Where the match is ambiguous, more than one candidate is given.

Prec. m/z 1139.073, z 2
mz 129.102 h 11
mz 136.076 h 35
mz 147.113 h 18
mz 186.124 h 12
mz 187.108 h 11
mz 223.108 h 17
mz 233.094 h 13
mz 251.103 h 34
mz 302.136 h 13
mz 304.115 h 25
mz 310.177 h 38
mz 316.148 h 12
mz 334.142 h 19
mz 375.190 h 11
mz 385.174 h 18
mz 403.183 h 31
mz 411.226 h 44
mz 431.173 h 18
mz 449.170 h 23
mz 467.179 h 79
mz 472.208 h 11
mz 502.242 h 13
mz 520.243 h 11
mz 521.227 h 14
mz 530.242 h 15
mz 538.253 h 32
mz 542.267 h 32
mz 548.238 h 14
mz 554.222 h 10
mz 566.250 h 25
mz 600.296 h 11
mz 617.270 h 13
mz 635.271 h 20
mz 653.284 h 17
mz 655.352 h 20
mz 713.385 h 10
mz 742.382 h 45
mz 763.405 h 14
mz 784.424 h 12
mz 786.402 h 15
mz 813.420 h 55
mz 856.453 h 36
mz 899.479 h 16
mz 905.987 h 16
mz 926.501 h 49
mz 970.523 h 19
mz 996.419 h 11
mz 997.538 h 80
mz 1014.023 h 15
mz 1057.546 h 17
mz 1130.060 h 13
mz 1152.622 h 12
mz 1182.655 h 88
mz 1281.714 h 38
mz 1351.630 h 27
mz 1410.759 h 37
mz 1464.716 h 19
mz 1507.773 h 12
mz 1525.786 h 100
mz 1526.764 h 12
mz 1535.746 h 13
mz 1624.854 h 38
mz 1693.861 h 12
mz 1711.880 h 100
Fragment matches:
147.113 y1
310.177 y2
411.226 y3
542.267 y4
655.352 y5
742.382 y6
813.420 y7
926.501 y8
997.538 y9
1182.655 y10
1281.714 y11
1410.759 y12
1525.786 y13
763.405 y13^2
1624.854 y14
1711.880 y15
856.453 y15^2
905.987 y16^2
1014.023 y18^2
1057.546 y19^2
251.103 b2
467.179 b4
566.250 b5
653.284 b6
996.419 b9
1351.630 b12
1464.716 b13
1535.746 b14
129.102 y1-18
1507.773 y13-18
1693.861 y15-18
233.094 b2-18
334.142 b3-18
449.170 b4-18
548.238 b5-18
635.271 b6-18
223.108 a2
538.253 a5
1130.060 p-18^2
187.108 int VS
302.136 int DVS
304.115 int STD
316.148 int TDV
403.183 int STDV
136.076 imm(Y)
Possible identities:
1) YSTDVSVDEVK(+57.02)ALASLMTYK: 0.90
Modified residues: carbamidomethylation on K11
Chemical formula: C100H161N23O35S
Calculated monoisotopic mass: 2276.1246 Da
Bond coverage: 18 of 19
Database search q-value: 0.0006
Organism: Mus musculus

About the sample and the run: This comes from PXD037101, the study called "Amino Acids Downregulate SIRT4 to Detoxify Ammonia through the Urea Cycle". The analysed material came from Mus musculus. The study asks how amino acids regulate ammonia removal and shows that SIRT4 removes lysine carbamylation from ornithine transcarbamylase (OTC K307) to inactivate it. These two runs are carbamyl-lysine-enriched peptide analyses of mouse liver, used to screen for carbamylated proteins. The peptides result from digestion with trypsin. Instrument used: Orbitrap Fusion Lumos. Fragmentation used: HCD.